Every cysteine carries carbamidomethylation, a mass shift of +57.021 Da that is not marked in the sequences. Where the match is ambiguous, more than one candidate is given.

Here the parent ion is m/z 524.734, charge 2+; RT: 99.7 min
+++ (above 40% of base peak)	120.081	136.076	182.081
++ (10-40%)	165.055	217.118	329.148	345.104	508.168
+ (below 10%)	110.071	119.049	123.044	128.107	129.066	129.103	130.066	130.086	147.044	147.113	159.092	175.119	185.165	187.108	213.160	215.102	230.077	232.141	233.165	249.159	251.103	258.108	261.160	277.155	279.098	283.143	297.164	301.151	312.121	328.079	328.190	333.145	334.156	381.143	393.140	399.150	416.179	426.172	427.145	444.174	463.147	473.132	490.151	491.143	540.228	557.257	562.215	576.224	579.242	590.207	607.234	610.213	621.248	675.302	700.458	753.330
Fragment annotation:
182.081	y1 +Y
329.148	y2 +F
279.098	b2 +YD
393.140	b3 +N
508.168	b4 +D
607.234	b5 +V
490.151	b4-H2O
491.143	b4-NH3
590.207	b5-NH3
251.103	a2
579.242	a5
185.165	internal VL-CO
187.108	internal DV-CO
213.160	internal VL
215.102	internal DV
230.077	internal DN
233.165	internal LF-CO
261.160	internal LF
345.104	internal DND
444.174	internal DNDV
120.081	F immonium
136.076	Y immonium
Proposed peptide: YDNDVLFY (secure)
Modifications: none | Elemental formula: C50H65N9O16 | Explained intensity: 68% | Cleavages seen: 6 of 7 | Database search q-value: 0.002 | Termini: one end was not made by the enzyme

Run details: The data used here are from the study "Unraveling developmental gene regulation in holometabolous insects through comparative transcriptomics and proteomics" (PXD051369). Sample species: Bombyx mori. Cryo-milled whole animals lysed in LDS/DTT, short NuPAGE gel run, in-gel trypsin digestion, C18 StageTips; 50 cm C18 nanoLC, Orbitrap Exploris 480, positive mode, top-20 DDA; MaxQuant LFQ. Recorded for this sample: material: whole animal; time: egg, freshly laid (white); stage: egg. Digestion enzyme: trypsin. The instrument in this experiment was Orbitrap Exploris 480; ions were fragmented by HCD.